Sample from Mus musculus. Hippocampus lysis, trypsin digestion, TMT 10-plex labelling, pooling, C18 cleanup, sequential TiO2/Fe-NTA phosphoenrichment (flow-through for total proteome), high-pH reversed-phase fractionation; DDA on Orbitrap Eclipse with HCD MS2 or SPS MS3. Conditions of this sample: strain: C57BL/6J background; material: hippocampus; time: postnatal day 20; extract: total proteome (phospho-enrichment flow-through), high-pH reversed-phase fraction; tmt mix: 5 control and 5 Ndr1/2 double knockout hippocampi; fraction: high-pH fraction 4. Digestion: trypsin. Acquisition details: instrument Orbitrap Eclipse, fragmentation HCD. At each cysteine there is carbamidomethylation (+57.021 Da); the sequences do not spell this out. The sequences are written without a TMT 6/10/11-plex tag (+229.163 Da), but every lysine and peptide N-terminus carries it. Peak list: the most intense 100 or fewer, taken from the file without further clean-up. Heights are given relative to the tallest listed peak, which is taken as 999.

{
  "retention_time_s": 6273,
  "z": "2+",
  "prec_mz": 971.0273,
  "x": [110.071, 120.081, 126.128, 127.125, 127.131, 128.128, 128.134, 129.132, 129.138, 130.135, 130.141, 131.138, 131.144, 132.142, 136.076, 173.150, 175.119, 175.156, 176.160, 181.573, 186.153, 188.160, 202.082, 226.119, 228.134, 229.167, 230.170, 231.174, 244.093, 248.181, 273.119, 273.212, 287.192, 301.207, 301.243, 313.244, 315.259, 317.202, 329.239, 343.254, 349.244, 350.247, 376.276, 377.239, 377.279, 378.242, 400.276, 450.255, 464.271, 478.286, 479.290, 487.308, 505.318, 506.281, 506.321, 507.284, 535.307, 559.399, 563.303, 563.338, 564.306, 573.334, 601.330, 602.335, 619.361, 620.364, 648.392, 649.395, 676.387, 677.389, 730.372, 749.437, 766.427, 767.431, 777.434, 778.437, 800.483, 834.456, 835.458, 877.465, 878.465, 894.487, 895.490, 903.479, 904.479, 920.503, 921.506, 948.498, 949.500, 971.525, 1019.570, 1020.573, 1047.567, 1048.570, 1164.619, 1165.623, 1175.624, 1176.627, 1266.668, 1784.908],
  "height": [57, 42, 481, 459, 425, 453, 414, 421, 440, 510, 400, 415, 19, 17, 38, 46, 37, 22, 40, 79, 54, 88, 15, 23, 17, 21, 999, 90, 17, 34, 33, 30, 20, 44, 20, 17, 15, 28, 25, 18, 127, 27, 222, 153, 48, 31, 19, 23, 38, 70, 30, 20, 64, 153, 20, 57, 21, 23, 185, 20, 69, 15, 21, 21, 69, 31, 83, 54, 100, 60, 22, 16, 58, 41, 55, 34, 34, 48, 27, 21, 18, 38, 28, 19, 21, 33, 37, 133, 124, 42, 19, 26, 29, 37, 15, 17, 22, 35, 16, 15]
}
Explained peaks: F immonium 120.081; reporter ion 126.128; reporter ion 127.125; reporter ion 127.131; reporter ion 128.128; reporter ion 128.134; reporter ion 129.132; reporter ion 129.138; reporter ion 130.135; reporter ion 130.141; reporter ion 131.138; reporter ion 131.144; reporter ion 13C 132.142; cleaved tag 230.170; cleaved tag 13C 231.174; TGN internal 273.119; a(1) 349.244; a(1) 13C 350.247; y(1) 376.276; b(1) 377.239; y(1) 13C 377.279; b(1) 13C 378.242; a(2) 478.286; a(2) 13C 479.290; y(2)-H2O 487.308; y(2) 505.318; b(2) 506.281; y(2) 13C 506.321; b(2) 13C 507.284; a(3) 535.307; b(3) 563.303; b(3) 13C 564.306; y(3) 619.361; y(3) 13C 620.364; a(4) 648.392; a(4) 13C 649.395; b(4) 676.387; b(4) 13C 677.389; a(5) 749.437; y(4) 766.427; y(4) 13C 767.431; b(5) 777.434; b(5) 13C 778.437; b(6) 834.456; b(6) 13C 835.458; y(5)-NH3 877.465; y(5)-NH3 13C 878.465; y(5) 894.487; y(5) 13C 895.490; a(7) 920.503; a(7) 13C 921.506; b(7) 948.498; b(7) 13C 949.500; a(8) 1019.570; b(8) 1047.567; b(8) 13C 1048.570; y(8) 1164.619; y(8) 13C 1165.623; b(9) 1175.624
Proposed peptide: FEGLTGNVQFNEK - very high, 99%
Theoretical neutral mass: 1940.0409 Da
Intensity explained: 87%
Backbone bonds with an ion: 12 of 12
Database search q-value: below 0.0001
Taxon: Mus musculus
Order not fixed by the main ion series: none